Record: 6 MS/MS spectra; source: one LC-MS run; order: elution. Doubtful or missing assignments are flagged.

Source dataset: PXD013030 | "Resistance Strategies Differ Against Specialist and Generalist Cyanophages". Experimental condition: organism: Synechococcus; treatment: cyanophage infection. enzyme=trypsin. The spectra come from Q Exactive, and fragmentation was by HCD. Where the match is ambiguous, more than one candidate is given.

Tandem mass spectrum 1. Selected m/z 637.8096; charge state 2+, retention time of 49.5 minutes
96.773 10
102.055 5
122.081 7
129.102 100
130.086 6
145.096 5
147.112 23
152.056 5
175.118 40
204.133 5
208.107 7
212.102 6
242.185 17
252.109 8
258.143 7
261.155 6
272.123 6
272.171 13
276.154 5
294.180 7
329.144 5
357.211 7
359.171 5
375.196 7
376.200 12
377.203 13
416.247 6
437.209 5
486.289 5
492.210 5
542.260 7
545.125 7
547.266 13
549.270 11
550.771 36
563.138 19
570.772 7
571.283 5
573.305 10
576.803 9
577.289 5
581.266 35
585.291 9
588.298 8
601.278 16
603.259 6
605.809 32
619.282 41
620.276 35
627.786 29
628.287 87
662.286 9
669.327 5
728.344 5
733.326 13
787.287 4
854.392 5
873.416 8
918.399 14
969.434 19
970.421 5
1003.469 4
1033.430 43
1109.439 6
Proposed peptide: IKN(deam)GQADGM(ox)APR (prob. 99%)
Elemental formula: C51H87N17O19S
Intensity explained: 30%
Explained peaks: 1033.43: y10, 175.12: y1, 581.27: y11^2, 605.81: prec-64^2, 969.43: y10-64, 242.19: b2, 918.40: y9, 733.33: y7, 547.27: y5, 272.17: y2, 549.27: y11-64^2, 662.29: y6, 357.21: b3, 728.34: b7, 669.33: y7-64

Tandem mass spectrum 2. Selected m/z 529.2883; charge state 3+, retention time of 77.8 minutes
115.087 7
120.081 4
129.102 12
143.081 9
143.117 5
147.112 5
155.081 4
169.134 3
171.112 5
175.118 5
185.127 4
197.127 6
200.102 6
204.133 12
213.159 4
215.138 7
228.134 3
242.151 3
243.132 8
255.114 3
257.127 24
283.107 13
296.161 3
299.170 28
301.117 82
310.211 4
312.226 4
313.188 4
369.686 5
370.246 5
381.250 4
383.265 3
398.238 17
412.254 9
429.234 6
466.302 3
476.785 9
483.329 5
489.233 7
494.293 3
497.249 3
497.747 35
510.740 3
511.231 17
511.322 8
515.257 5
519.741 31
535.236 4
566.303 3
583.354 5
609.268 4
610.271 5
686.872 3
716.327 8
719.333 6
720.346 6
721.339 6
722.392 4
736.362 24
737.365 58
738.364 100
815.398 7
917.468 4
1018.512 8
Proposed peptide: AAAGALITN(deam)TNSQPKK (prob. 30%); else AAAGALITNTN(deam)SQPKK (prob. 30%)
Explained peaks for the first candidate: 129.10: y1-18, 143.08: b2, 1018.51: y9, 115.09: a2, 147.11: y1, 722.39: y14^2, 917.47: y8, 686.87: y13^2, 566.30: y10^2, 242.15: y4-17^2

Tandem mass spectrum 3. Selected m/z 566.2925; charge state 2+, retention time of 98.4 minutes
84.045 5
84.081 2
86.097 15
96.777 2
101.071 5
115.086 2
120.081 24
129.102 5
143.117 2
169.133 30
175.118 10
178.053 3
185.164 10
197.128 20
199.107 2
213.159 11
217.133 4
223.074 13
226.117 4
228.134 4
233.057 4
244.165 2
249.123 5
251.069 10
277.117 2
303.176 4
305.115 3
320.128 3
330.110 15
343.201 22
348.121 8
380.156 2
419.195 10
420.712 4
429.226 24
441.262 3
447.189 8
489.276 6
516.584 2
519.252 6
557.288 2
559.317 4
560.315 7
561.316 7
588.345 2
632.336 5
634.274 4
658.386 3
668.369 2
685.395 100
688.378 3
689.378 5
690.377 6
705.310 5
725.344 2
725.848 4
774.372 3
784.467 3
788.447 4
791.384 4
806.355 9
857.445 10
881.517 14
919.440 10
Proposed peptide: M(diox)SPVPVSVQR (prob. 90%)
Elemental formula: C47H82N14O16S
Intensity explained: 57%
Explained peaks: 685.40: y6, 169.13: internal PV-28, 343.20: y6^2, 197.13: internal PV, 330.11: b3-18, 881.52: y8, 223.07: a2, 175.12: y1, 419.20: a4, 251.07: b2, 348.12: b3, 447.19: b4, 489.28: y4, 84.05: imm(Q-17), 101.07: imm(Q), 233.06: b2-18, 228.13: internal VQ, 303.18: y2, 784.47: y7, 441.26: y8^2, 320.13: a3, 557.29: prec-18^2, 668.37: y6-17, 588.35: y5

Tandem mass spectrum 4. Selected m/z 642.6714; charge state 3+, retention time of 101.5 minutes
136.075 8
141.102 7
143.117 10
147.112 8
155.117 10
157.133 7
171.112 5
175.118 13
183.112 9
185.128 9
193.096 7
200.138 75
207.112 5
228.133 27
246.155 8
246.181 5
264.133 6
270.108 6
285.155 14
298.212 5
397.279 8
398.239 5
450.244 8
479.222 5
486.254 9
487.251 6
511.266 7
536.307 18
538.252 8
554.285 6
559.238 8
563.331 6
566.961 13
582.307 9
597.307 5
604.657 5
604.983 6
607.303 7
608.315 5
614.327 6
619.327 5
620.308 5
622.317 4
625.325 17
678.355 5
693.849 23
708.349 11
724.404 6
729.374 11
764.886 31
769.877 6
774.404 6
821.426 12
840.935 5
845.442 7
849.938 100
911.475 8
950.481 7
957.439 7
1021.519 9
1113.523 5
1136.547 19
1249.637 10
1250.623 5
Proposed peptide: NIGIAAHIDAGK(cam)TTTTER (prob. 75%)
Explained peaks: 849.94: y16^2, 200.14: a2, 764.89: y14^2, 228.13: b2, 693.85: y12^2, 1136.55: y10, 625.33: y11^2, 285.16: b3, 566.96: y16^3, 175.12: y1, 821.43: y15^2, 708.35: y6, 729.37: y13^2, 1249.64: y11, 143.12: internal IG-28, 185.13: internal IA, 1021.52: y9, 950.48: y8, 607.30: y5, 511.27: y9^2, 157.13: internal IA-28, 398.24: b4, 604.66: y17^3, 840.94: y16-18^2, 171.11: internal IG

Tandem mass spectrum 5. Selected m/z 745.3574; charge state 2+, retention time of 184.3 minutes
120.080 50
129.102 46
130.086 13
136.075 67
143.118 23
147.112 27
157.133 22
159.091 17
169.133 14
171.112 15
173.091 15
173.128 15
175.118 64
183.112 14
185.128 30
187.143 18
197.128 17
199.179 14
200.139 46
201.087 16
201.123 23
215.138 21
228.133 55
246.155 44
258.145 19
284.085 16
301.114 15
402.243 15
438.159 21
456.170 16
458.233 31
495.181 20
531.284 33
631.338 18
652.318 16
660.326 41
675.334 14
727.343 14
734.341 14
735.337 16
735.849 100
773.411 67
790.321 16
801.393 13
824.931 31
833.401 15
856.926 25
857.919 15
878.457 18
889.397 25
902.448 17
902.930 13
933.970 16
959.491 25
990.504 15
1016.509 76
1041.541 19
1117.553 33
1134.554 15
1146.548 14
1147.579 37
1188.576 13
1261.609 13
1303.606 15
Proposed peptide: QGDATGWLEELNR with an M+1 precursor (prob. 99%)
Elemental formula: C63H97N19O23
Intensity explained: 34%
Explained peaks: 735.85: prec-18^2, 1016.51: y8, 773.41: y6, 175.12: y1, 660.33: y5, 531.28: y4, 1117.55: y9, 959.49: y7, 159.09: imm(W), 284.09: b3-17, 652.32: y11^2, 456.17: b5-17, 301.11: b3, 1303.61: y11, 402.24: y3, 1188.58: y10

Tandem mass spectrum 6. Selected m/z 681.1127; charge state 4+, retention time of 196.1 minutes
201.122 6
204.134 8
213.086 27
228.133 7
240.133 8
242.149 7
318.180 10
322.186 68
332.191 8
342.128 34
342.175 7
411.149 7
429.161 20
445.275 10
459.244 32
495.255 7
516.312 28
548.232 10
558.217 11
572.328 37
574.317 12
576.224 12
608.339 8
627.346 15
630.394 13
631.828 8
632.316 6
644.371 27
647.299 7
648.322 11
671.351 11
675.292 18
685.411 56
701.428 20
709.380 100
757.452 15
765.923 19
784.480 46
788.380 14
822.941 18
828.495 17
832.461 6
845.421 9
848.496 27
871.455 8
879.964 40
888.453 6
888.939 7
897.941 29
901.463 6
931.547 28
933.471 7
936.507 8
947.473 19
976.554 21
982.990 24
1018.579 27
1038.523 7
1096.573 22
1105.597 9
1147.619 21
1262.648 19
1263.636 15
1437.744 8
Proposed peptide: FGLLTPIEQHHAETYGVALQALQGK (prob. 90%)
Elemental formula: C124H193N33O36
Intensity explained: 20%
Termini: one end was not made by the enzyme
Explained peaks: 897.94: b16^2, 516.31: y5, 644.37: y6, 982.99: b18^2, 947.47: b17^2, 828.50: y8, 757.45: y7, 627.35: y6-17, 445.28: y4, 318.18: b3, 204.13: y2, 332.19: y3, 1038.52: y19-17^2, 888.94: b16-18^2, 228.13: internal GVA